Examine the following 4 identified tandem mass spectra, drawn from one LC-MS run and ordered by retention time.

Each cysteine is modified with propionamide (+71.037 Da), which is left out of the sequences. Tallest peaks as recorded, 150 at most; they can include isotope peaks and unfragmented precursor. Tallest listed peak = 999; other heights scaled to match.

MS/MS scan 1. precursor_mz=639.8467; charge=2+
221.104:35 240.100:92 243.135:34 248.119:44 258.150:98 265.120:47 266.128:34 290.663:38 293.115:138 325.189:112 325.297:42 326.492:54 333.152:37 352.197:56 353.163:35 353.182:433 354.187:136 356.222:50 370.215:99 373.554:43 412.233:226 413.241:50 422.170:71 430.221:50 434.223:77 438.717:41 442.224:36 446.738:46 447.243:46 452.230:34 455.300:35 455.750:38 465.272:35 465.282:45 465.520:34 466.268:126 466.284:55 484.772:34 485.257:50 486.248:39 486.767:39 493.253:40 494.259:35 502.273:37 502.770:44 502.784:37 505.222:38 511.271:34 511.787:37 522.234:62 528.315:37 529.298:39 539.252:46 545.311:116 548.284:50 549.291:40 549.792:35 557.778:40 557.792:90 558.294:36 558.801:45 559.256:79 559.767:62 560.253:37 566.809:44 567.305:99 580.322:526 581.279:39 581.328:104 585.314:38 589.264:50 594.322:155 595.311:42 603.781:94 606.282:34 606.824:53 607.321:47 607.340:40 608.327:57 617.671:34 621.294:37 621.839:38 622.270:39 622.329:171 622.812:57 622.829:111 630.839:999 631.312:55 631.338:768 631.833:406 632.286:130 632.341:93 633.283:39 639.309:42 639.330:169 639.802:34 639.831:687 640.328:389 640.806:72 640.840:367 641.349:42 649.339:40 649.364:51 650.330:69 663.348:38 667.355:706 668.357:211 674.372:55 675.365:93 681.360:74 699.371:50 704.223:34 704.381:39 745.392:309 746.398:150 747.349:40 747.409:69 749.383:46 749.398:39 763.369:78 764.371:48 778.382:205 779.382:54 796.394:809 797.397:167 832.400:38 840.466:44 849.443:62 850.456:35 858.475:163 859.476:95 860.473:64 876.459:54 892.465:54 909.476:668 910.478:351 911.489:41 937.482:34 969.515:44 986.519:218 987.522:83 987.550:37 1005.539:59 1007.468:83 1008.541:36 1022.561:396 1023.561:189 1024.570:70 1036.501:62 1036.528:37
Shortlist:
- QQLLESPAHQK | confident, 99%
Peak labels:
* 630.839 = prec-H2O++
* 796.394 = y7
* 631.338 = prec-H2O++ M+1
* 667.355 = y6
* 909.476 = y8
* 580.322 = y5
* 353.182 = b3-NH3
* 1022.561 = y9
* 910.478 = y8 M+1
* 412.233 = y3
* 986.519 = b9-H2O
* 668.357 = y6 M+1
* 778.382 = y7-H2O
* 1023.561 = y9 M+1
* 797.397 = y7 M+1
* 594.322 = b5-H2O
* 354.187 = b3-NH3 M+1
* 466.268 = b4-NH3
* 581.328 = y5 M+1
* 567.305 = y10-NH3++
* 370.215 = b3
* 258.150 = y2-NH3
* 240.100 = b2-NH3
* 557.792 = b10-H2O++
* 987.522 = b9-H2O M+1
* 681.360 = b6-H2O
* 1024.570 = y9 M+2
* 650.330 = y6-NH3
* 849.443 = b8-H2O
* 1005.539 = y9-NH3
* 352.197 = b3-H2O
* 892.465 = y8-NH3
* 779.382 = y7-H2O M+1
* 413.241 = y3 M+1
* 699.371 = b6
* 356.222 = LLE internal
* 447.243 = y8-NH3++ M+1
* 446.738 = y8-NH3++
* 465.282 = b4-H2O
* 502.770 = b9++
* 566.809 = y10-H2O++
* 595.311 = b5-NH3
* 911.489 = y8 M+2
* 649.339 = y6-H2O
* 290.663 = y5++
* 502.784 = y9-H2O++
* 511.787 = y9++
* 558.294 = b10-H2O++ M+1
* 266.128 = HQ internal
* 243.135 = LE internal

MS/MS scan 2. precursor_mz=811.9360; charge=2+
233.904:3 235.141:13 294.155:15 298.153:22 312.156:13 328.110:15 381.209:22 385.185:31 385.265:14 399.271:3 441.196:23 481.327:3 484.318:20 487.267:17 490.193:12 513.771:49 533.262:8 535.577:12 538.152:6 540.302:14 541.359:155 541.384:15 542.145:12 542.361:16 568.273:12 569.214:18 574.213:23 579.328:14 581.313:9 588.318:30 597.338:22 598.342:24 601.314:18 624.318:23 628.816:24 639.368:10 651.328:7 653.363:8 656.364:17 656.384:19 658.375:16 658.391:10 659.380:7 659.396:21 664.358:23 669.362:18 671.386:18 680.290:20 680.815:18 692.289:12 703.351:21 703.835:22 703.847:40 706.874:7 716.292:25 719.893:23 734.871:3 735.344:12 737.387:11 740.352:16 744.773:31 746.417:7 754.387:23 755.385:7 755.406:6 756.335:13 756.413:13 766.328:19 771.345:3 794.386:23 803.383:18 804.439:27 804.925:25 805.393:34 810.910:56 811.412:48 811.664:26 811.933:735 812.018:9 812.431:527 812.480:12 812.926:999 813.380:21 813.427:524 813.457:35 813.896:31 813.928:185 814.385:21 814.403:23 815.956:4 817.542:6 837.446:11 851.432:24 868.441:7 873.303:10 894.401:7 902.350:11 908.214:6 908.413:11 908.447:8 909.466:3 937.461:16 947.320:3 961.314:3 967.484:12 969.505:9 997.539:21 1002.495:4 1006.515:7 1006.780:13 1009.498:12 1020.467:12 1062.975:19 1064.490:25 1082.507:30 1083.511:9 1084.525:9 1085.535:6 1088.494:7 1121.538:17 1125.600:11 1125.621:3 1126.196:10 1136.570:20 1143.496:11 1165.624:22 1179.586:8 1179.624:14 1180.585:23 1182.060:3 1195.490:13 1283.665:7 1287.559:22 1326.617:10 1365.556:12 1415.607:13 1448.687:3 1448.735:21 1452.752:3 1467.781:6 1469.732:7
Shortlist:
- GQIQAVASPDDPIRR | fairly confident, 90%
Peak labels:
* 812.926 = prec++ M+2
* 811.933 = prec++
* 812.431 = prec++ M+1
* 813.427 = prec++ M+3
* 541.359 = y4
* 513.771 = y9++
* 1082.507 = b11
* 1064.490 = b11-H2O
* 851.432 = y7-NH3
* 754.387 = y6-NH3
* 441.196 = DDPI internal
* 597.338 = b6
* 1448.735 = b14
* 656.384 = y5
* 542.361 = y4 M+1
* 579.328 = b6-H2O
* 1179.624 = y11-NH3
* 967.484 = b10
* 1009.498 = y9-NH3
* 1125.600 = y10
* 737.387 = b8-H2O
* 639.368 = y5-NH3
* 1083.511 = b11 M+1
* 1179.586 = b12
* 755.385 = y6-NH3 M+1
* 755.406 = b8

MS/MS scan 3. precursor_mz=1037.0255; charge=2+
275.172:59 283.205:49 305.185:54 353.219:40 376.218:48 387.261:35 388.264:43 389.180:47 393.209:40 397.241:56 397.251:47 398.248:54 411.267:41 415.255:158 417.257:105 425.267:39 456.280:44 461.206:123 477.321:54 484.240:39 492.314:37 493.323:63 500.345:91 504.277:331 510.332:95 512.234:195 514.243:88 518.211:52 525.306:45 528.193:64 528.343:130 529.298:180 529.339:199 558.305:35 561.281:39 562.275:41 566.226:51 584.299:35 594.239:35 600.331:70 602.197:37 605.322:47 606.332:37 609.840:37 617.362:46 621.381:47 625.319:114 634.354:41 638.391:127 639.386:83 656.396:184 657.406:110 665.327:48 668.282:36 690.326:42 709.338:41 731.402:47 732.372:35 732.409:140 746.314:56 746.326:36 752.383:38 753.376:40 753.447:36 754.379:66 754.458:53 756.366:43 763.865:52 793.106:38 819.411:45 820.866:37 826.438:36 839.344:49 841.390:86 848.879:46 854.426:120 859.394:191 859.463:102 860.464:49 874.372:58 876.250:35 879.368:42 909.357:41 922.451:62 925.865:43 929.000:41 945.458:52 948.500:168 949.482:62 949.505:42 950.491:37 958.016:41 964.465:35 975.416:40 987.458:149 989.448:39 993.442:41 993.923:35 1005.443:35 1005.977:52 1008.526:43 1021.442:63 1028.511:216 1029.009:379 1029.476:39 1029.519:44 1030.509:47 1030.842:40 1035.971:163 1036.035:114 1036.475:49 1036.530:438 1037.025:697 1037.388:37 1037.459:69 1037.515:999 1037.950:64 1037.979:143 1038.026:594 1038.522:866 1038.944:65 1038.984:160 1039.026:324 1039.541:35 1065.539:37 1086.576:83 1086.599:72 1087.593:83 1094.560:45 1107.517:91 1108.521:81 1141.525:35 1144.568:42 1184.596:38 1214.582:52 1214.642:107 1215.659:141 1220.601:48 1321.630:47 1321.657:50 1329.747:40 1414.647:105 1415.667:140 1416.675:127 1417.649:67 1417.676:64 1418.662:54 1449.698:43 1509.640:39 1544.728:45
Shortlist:
- SAQGCDLLQNLQNITQGAK | confident, 98%
Peak labels:
* 1037.025 = prec++
* 1029.009 = prec-NH3++ M+1
* 504.277 = y5
* 1028.511 = prec-NH3++
* 859.394 = b8
* 987.458 = b9
* 1214.642 = y11
* 859.463 = y8
* 841.390 = b8-H2O
* 1087.593 = y10 M+1
* 1086.599 = y10
* 600.331 = y6-NH3
* 949.482 = y17-NH3++
* 275.172 = y3
* 746.314 = b7
* 1214.582 = b11
* 518.211 = b5
* 860.464 = y8 M+1
* 731.402 = y7
* 617.362 = y6
* 1029.519 = prec-NH3++ M+2
Probable second peptide in the scan: ITTVLQPCDLFYQTTQK (2+), giving y3 376.218, b4 415.255, b5 528.343, y5 605.322, b6 656.396, b7 753.447

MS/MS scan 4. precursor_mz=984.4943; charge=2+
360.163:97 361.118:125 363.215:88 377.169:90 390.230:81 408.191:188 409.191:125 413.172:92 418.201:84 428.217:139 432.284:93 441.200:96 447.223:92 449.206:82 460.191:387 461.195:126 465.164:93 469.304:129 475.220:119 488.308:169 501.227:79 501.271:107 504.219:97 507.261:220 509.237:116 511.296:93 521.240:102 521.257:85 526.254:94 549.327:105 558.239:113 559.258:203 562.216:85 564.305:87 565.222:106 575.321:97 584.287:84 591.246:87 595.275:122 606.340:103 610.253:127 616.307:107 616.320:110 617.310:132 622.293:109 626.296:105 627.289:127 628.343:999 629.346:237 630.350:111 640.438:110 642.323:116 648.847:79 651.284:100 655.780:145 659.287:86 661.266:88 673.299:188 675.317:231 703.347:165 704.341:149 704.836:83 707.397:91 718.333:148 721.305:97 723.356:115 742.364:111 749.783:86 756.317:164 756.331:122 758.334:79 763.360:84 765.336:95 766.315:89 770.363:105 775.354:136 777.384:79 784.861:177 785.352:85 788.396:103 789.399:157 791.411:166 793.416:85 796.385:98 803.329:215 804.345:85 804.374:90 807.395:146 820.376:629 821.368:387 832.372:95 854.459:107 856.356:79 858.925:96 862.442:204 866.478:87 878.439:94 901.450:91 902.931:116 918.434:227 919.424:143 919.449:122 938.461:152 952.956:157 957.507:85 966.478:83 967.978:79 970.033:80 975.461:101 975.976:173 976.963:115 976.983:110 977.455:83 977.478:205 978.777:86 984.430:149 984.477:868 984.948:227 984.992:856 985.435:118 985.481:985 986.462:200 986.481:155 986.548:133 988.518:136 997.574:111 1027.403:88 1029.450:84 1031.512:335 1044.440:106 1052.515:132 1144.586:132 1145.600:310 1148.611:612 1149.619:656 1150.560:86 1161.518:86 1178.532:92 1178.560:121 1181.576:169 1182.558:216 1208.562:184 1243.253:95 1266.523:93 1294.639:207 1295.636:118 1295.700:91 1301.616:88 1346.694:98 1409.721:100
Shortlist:
- VNMDVNFPGAAFVVVSCK | fairly confident, 90%
Peak labels:
* 1149.619 = y11 M+1
* 820.376 = b7
* 1148.611 = y11
* 460.191 = b4
* 507.261 = y4
* 803.329 = b7-NH3
* 559.258 = b5
* 408.191 = y3
* 673.299 = b6
* 975.976 = prec-NH3++
* 461.195 = b4 M+1
* 606.340 = y5
* 1409.721 = y13
* 1295.700 = y12
Probable second peptide in the scan: SSCVNILENFYPLEGGR (2+), giving y6 628.343, b6 675.317, b7 788.396, y7 791.411, y9 1052.515, b10 1178.560

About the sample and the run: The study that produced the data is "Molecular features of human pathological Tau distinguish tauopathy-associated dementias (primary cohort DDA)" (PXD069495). The sample is from Homo sapiens. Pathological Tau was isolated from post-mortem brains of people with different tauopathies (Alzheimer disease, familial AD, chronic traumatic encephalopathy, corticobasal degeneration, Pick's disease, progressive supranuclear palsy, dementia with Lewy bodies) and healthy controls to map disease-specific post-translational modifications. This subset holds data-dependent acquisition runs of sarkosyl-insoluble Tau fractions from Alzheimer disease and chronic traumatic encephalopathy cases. Recorded for this sample: material: cerebral cortex; clinical group: chronic traumatic encephalopathy; extract: sarkosyl-insoluble fraction. The proteins had been digested by trypsin. Measured on timsTOF Pro.